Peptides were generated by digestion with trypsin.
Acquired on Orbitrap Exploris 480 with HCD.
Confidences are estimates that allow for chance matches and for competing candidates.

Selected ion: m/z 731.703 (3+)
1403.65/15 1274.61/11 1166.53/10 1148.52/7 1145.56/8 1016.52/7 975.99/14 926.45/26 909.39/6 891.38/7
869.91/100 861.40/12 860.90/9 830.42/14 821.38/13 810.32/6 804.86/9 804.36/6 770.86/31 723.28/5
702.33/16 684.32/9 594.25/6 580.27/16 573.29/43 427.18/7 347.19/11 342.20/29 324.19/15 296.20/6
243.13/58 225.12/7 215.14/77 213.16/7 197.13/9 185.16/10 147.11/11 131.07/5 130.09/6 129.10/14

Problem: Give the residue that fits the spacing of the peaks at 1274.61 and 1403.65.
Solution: Peak-to-peak difference 129.04; matches glutamate (E), residue mass 129.04.

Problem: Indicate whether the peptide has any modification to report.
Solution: Negative.

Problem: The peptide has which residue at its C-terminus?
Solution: K, that is, lysine.

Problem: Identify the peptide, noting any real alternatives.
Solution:
#1 EIVLPTHEEESVKEPEAEK	99%

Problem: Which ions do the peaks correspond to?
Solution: 129.10 y(1)-H2O, 130.09 y(1)-NH3, 147.11 y(1), 185.16 internal-IV-CO, 213.16 internal-IV, 215.14 a(2), 225.12 b(2)-H2O, 243.13 b(2), 324.19 b(3)-H2O, 342.20 b(3), 347.19 y(3), 427.18 internal-EPEA, 573.29 y(5), 594.25 internal-PTHEE, 684.32 y(6)-H2O, 702.33 y(6), 770.86 y(13)^2, 821.38 y(14)^2, 830.42 y(7), 860.90 y(15)-H2O^2, 861.40 y(15)-H2O^2+i, 869.91 y(15)^2, 926.45 y(16)^2, 975.99 y(17)^2, 1016.52 y(9), 1145.56 y(10), 1274.61 y(11), 1403.65 y(12)

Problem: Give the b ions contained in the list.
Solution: b2 and b3.

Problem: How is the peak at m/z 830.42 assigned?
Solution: The peak at m/z 830.42 is assigned to y(7), which represents the last 7 residues (KEPEAEK), charge 1+.

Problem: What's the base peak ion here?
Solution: The ion y(15)^2 gives the peak at m/z 869.91; it corresponds to the last 15 residues (PTHEEESVKEPEAEK), charge 2+.